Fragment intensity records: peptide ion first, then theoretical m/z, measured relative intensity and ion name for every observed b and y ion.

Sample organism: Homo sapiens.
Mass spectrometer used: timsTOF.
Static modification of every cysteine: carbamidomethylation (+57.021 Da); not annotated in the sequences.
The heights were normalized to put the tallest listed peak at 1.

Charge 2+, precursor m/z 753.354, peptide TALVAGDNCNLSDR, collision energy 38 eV
1333.616[0.33] [y(12)]
1220.532[0.68] [y(11)]
1121.464[0.77] [y(10)]
1050.427[0.48] [y(9)]
902.404[0.44] [b(9)]
878.378[0.52] [y(7)]
764.336[0.77] [y(6)]
604.305[1.00] [y(5)]
490.262[0.88] [y(4)]
385.245[0.75] [b(4)]
377.178[0.71] [y(3)]
286.176[0.89] [b(3)]

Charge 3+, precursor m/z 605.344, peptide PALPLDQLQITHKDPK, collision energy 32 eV
1207.679[0.35] [y(10)]
966.537[0.37] [y(8)]
858.986[0.73] [y(15)++]
848.488[0.20] [b(8)]
838.478[0.45] [y(7)]
823.467[0.79] [y(14)++]
785.933[0.97] [b(14)++]
766.925[0.56] [y(13)++]
735.404[0.39] [b(7)]
725.394[0.54] [y(6)]
718.399[0.59] [y(12)++]
661.857[0.62] [y(11)++]
624.346[1.00] [y(5)]
607.345[0.52] [b(6)]
540.314[0.32] [y(9)++]
492.318[0.75] [b(5)]
487.287[0.67] [y(4)]
282.181[0.64] [b(3)]
244.166[0.40] [y(2)]

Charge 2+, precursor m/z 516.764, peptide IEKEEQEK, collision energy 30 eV
919.437[0.56] [y(7)]
790.394[1.00] [y(6)]
757.373[0.28] [b(6)]
662.299[0.60] [y(5)]
629.314[0.41] [b(5)]
533.257[0.51] [y(4)]
500.271[0.54] [b(4)]

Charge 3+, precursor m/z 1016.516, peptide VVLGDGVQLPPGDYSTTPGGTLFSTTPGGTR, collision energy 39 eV
1348.686[0.17] [y(14)]
1247.663[0.46] [b(13)]
1137.590[0.36] [y(11)]
1084.019[1.00] [y(22)++]
1036.542[0.28] [y(10)]
978.562[0.35] [b(10)]
923.458[0.41] [y(9)]
881.509[0.82] [b(9)]
776.390[0.39] [y(8)]
768.425[0.34] [b(8)]
689.358[0.45] [y(7)]
674.846[0.95] [y(14)++]
640.366[0.57] [b(7)]
588.310[0.30] [y(6)]
487.262[0.59] [y(5)]

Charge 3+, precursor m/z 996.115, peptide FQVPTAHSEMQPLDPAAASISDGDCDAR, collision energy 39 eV
1581.737[0.17] [b(14)]
1406.613[0.39] [b(27)++]
1256.573[0.14] [b(11)]
1237.511[0.23] [y(12)]
1207.521[0.30] [y(23)++]
1166.474[0.29] [y(11)]
1095.437[0.30] [y(10)]
1008.405[0.29] [y(9)]
997.474[0.49] [b(9)]
995.436[0.64] [y(19)++]
946.454[0.37] [b(18)++]
929.915[0.48] [y(18)++]
910.935[0.24] [b(17)++]
895.321[0.31] [y(8)]
875.417[0.45] [b(16)++]
865.886[0.61] [y(17)++]
808.289[0.29] [y(7)]
791.372[0.43] [b(14)++]
703.304[1.00] [y(14)++]
693.262[0.35] [y(6)]
361.183[0.55] [y(3)]
276.134[0.24] [b(2)]

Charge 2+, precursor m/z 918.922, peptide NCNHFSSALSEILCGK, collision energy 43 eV
1473.679[0.37] [b(13)]
847.315[0.85] [b(7)]
806.408[0.65] [y(7)]
719.376[0.48] [y(6)]
673.251[0.51] [b(5)]
526.183[0.62] [b(4)]
477.249[0.54] [y(4)]
389.124[0.50] [b(3)]
364.165[1.00] [y(3)]

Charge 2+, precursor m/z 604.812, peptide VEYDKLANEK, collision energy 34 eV
1109.547[0.35] [y(9)]
980.505[0.33] [y(8)]
819.425[0.30] [b(7)]
817.441[0.66] [y(7)]
748.388[0.68] [b(6)]
702.414[0.46] [y(6)]
574.320[0.39] [y(5)]
461.235[1.00] [y(4)]
390.198[0.45] [y(3)]
229.118[0.91] [b(2)]

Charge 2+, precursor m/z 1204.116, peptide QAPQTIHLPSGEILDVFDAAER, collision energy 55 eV
1518.743[0.62] [y(14)]
776.405[0.30] [b(7)]
708.331[0.12] [y(6)]
639.346[0.83] [b(6)]
526.262[0.81] [b(5)]
446.236[0.49] [y(4)]
297.156[1.00] [b(3)]